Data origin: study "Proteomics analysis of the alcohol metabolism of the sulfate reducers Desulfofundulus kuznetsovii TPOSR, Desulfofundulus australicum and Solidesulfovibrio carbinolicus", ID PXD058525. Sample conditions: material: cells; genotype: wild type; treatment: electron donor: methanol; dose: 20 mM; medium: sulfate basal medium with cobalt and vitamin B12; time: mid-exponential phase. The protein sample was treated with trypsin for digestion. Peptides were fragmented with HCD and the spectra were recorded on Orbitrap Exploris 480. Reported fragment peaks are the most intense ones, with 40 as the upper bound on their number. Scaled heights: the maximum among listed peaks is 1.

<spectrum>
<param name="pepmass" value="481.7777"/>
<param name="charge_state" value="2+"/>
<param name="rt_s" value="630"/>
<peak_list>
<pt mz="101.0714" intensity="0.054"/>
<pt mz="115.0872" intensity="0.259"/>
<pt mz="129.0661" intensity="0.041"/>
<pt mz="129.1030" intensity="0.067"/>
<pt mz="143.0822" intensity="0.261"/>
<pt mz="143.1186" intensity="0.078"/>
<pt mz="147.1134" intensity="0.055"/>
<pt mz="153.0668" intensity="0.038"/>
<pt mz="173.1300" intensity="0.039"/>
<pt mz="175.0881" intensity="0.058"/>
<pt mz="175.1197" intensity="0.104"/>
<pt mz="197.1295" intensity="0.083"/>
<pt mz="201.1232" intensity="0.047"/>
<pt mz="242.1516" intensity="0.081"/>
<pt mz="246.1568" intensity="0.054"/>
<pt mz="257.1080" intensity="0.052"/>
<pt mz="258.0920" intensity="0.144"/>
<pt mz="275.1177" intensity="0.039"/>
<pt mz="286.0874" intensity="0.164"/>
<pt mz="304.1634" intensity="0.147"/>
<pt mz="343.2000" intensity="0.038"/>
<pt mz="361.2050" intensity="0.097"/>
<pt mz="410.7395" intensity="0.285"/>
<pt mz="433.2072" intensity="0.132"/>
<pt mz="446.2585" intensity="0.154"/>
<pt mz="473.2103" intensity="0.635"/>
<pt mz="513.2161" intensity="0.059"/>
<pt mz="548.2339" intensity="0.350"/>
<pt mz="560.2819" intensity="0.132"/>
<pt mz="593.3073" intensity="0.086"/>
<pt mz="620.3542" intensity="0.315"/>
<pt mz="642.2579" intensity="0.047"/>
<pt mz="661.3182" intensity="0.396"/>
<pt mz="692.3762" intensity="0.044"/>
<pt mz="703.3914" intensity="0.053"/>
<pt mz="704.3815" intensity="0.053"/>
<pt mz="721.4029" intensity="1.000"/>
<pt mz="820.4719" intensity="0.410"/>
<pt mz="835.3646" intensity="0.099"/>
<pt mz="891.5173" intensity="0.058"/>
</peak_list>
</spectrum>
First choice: AAVTGRPYK
ID confidence: 0.99
Modifications: none | Theoretical neutral mass: 961.5345 Da | Explained intensity: 52% | Protein: Pyruvate:ferredoxin oxidoreductase (nifJ, A0A4P6HK05) | Precursor neutral mass: 961.541 Da | Specificity: one end was not made by the enzyme
Ions assigned:
147.1134 y1
620.3542 y5
721.4029 y6
361.2050 y6++
820.4719 y7
410.7395 y7++
891.5173 y8
446.2585 y8++
143.0822 b2
242.1516 b3
343.2000 b4
129.1030 y1-H2O
703.3914 y6-H2O
704.3815 y6-NH3
115.0872 a2
173.1300 internal VT-CO
201.1232 internal VT